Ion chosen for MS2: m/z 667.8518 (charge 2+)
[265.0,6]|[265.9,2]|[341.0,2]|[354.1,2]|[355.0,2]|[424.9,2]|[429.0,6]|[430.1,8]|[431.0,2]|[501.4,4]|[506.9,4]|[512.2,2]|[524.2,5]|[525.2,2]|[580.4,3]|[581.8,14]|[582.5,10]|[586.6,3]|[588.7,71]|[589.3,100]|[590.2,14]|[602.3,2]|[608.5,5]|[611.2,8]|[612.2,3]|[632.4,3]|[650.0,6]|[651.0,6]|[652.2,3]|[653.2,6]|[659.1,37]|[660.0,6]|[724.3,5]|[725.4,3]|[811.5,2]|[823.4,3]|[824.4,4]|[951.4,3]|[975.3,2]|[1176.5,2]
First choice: ASPQQVAEYTLK [confident]
Modified residues: none
Molecular formula: C59H95N15O20
Calculated mass: 1333.6878 Da
Error: +0.9 ppm
Matched intensity: 49%
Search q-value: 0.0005
Neutral mass: 1333.689 Da
Stretches of unproven order: P3-Q4, Y9-K12
Explained peaks:
m/z 524.2: y4
m/z 653.2: y5 +E
m/z 724.3: y6 +A
m/z 823.4: y7 +V
m/z 951.4: y8 +Q
m/z 1176.5: y10 +PQ
m/z 589.3: y10 2+
m/z 632.4: y11 2+ +S
m/z 512.2: b5
m/z 611.2: b6 +V
m/z 659.1: parent-H2O 2+
m/z 525.2: y4 isotope
m/z 612.2: b6 isotope
m/z 725.4: y6 isotope

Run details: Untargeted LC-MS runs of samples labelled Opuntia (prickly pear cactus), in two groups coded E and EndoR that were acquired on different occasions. Enzymatic digestion was performed using trypsin. The fragmentation method was CID. Low-resolution MS/MS; allow 0.5 m/z on fragment masses.